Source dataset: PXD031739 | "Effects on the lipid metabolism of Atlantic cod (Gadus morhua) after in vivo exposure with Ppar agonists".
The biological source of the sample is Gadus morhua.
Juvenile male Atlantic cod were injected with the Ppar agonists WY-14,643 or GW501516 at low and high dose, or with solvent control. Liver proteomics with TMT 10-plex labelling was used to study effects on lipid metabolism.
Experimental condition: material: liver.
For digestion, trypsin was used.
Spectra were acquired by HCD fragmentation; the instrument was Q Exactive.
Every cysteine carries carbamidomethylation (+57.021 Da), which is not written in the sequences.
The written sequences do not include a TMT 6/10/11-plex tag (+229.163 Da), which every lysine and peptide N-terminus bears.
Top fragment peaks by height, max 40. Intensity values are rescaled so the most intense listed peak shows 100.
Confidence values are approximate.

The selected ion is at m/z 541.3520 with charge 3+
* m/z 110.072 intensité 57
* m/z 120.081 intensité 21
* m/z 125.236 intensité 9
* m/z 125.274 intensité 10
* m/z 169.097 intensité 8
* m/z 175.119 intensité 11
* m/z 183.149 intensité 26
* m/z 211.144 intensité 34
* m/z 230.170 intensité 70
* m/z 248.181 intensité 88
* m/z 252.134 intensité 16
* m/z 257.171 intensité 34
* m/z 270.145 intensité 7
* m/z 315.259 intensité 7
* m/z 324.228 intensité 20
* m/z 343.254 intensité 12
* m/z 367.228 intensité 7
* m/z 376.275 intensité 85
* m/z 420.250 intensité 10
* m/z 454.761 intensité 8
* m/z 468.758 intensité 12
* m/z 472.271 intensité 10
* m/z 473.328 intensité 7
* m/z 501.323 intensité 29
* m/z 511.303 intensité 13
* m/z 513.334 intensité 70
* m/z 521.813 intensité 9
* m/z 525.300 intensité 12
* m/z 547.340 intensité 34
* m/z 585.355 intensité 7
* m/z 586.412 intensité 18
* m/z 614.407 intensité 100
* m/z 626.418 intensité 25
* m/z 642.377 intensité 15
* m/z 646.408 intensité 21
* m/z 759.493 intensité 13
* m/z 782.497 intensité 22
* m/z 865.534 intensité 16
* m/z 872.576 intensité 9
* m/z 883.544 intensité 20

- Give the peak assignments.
  376.275 [y1 +K]; 513.334 [y2 +H]; 257.171 [y2++]; 626.418 [y3 +L]; 343.254 [b1 +L]; 501.323 [b3 +TG]; 614.407 [b4 +L]; 782.497 [b6 +PA]; 883.544 [b7 +T]; 865.534 [b7-H2O]; 315.259 [a1]; 473.328 [a3]; 586.412 [a4]; 169.097 [PA internal]; 183.149 [LP-CO internal]; 211.144 [LP internal]; 252.134 [PAT-H2O internal]; 270.145 [PAT internal]; 110.072 [imm. H]; 230.170 [cleaved tag]

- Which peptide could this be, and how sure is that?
  1) LTGLPATLLHK	99%

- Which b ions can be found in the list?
  b1, b3, b4, b6 and b7.